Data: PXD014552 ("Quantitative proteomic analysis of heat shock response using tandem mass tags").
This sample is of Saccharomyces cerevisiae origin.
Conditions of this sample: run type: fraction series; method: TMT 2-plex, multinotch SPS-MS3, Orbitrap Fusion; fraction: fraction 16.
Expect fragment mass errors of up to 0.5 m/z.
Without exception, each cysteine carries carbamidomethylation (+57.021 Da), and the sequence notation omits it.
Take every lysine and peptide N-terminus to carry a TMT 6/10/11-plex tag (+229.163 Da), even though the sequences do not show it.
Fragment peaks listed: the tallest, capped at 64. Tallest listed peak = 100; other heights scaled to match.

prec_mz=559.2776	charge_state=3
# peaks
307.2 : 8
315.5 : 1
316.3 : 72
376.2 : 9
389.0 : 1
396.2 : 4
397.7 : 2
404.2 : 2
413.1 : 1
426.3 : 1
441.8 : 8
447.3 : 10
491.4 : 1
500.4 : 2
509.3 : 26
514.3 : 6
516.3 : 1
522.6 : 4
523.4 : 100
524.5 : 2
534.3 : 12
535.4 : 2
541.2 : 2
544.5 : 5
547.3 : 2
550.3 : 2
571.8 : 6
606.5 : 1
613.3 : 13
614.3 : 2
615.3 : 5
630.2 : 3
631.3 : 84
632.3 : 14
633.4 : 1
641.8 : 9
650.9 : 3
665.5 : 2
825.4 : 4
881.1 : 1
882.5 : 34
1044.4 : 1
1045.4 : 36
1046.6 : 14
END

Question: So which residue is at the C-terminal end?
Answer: Lysine, i.e. K.

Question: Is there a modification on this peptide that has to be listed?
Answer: No reportable modification.

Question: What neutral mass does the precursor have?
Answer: It comes to 1674.811 Da, via (m/z − 1.00728) × 3.

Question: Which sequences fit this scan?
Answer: TCSSCGYPSAK
Confidence: near certain
Alternative assignments: nothing close

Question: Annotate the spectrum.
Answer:
ion	m/z
y1	376.2
y2	447.3
y3	534.3
y4	631.3
y4++	316.3
b5	825.4
b6	882.5
b6++	441.8
b7	1045.4
b7++	523.4
b8++	571.8
b9++	615.3
b10++	650.9
y4-H2O	613.3
b7-H2O++	514.3
b10-H2O++	641.8
y3 M+1	535.4
y4-H2O M+1	614.3
y4 M+1	632.3

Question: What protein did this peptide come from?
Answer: Large ribosomal subunit protein eL37B (RPL37B, P51402), residues 33 to 43.

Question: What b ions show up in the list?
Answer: b5, b6, b7, b8, b9 and b10.

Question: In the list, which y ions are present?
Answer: y1, y2, y3 and y4.

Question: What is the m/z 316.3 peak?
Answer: The ion y4++ gives the peak at m/z 316.3; it corresponds to the last 4 residues (PSAK), charge 2+.